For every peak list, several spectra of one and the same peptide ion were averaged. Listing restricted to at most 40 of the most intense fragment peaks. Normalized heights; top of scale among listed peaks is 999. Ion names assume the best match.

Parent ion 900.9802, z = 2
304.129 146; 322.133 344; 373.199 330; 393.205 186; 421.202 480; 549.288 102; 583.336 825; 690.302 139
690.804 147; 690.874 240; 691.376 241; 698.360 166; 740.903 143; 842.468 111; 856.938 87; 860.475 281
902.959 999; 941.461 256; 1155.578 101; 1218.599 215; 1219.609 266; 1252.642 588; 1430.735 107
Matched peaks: 373.20 -> y3+, 583.34 -> y5+, 698.36 -> y6+, 941.46 -> y8+, 1155.58 -> y10+, 1252.64 -> y11+, 690.87 -> y12++, 322.13 -> b3+, 421.20 -> b4+, 549.29 -> b5+, 860.48 -> b8+, 1218.60 -> b11+, 304.13 -> b3-H2O+, 842.47 -> b8-H2O+, 393.21 -> a4+, 691.38 -> y12++ M+1, 1219.61 -> b11+ M+1
Sequences that fit:
#1 SSFVKPTIGWDPLPEK | 99%
Mods: none; Elemental formula: C85H129N19O24; Calculated mass: 1799.9458 Da; Backbone bonds with an ion: 8 of 15; Order not fixed by the main ion series: S1-F3, T7-I8, G9-W10, P12-L13, P14-K16

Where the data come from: This one is from Zea mays. Frag. method: CID.